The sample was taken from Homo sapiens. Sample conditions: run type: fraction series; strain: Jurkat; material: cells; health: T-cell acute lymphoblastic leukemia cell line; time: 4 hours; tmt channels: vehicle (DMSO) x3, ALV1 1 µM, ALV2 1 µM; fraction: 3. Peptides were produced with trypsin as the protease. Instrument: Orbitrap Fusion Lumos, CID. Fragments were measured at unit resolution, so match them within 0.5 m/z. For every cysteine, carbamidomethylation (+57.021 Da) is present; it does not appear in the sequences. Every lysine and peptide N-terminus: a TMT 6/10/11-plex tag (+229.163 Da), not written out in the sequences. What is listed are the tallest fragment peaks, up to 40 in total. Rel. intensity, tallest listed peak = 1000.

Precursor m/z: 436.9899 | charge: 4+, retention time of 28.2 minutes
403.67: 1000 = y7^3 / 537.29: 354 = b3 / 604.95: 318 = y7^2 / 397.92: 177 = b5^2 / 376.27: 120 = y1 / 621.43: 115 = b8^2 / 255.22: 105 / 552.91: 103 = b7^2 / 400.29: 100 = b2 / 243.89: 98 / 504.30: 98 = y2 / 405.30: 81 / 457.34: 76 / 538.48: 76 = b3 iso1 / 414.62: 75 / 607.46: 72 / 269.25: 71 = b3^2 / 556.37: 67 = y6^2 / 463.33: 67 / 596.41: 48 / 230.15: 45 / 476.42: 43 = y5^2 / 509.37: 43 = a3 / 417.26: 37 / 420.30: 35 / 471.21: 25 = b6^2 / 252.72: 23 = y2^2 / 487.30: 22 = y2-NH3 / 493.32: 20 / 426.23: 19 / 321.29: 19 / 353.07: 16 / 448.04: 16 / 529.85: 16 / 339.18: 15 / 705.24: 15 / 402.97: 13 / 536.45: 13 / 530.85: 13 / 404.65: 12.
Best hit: LGHPCFYHQK
Match probability: 99%
Also possible: nothing close
Elemental formula: C75[13C]8H123N19[15N]2O18S
Calculated monoisotopic mass: 1743.9285 Da
Intensity explained: 75%
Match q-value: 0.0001
From protein: Protein THEMIS (THEMIS, Q8N1K5)
Protein positions: 112-121
Organism: Homo sapiens